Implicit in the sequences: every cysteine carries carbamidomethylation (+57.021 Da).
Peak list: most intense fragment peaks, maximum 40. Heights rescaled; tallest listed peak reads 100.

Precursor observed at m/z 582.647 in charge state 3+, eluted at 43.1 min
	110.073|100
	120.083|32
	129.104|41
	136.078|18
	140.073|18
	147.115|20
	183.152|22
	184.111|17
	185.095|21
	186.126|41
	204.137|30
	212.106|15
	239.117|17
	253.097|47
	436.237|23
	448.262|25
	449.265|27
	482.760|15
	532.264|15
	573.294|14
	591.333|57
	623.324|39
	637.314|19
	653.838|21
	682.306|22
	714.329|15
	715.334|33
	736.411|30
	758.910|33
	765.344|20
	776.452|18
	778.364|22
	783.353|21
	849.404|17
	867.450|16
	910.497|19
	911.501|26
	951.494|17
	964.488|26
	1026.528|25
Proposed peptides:
1. QTPINETWGKPAFTR [0.55]
2. something else [0.45]
Neutral mass: 1744.919 Da
Fragment matches: 591.333 y5, 776.452 y7 +GK, 653.838 y11^2+, 758.910 y13^2+ +PI, 212.106 b2-18, 120.083 imm F

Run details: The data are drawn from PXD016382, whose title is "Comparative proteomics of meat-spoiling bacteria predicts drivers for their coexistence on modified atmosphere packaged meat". Recorded for this sample: material: bacterial cells; medium: meat simulation medium; time: exponential growth phase. Protease: trypsin. Fragmentation: HCD; instrument: Q Exactive HF-X.